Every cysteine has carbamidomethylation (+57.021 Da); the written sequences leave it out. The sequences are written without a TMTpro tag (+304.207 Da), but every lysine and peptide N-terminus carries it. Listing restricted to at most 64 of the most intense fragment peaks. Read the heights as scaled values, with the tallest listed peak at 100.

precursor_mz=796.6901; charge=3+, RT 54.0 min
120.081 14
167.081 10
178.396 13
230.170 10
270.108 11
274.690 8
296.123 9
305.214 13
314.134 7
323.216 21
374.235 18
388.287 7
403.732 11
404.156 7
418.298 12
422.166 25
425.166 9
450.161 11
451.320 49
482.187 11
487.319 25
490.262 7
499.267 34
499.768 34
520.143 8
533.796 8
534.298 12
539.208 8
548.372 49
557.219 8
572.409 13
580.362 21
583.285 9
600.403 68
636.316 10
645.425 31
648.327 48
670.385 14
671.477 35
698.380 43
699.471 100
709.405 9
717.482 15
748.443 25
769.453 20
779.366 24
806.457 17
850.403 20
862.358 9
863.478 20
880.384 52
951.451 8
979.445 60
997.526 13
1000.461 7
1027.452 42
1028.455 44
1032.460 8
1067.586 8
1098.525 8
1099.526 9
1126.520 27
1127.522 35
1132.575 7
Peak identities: y1+ +K at 451.320 | y2+ +P at 548.372 | y2++ at 274.690 | y3+ +P at 645.425 | y3++ at 323.216 | b3+ +TDD at 636.316 | b5+ +ED at 880.384 | b6+ +F at 1027.452 | b7+ +V at 1126.520 | a7+ at 1098.525 | imm(F) at 120.081 | cleaved tag at 305.214 | b6+ isotope at 1028.455 | a7+ isotope at 1099.526 | b7+ isotope at 1127.522
Rank 1: TDDEDFVPS[Phospho]DAS[Phospho]PPK
Reliability: very high, 99%
Error: +0.7 ppm; Explained intensity: 30%; Protein: DNA topoisomerase 2-alpha (TOP2A, P11388); Residues: 1343-1357; Organism: Homo sapiens; Residues whose order the peaks leave open: T1-D3, E4-D5, P8-S12

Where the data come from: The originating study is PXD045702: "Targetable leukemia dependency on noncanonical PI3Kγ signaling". The sample comes from Homo sapiens. Sample details: extract: phosphopeptide enrichment (Fe-NTA). The peptides result from digestion with trypsin. The peptide ions were fragmented by HCD; the mass spectrometer was Orbitrap Fusion Lumos.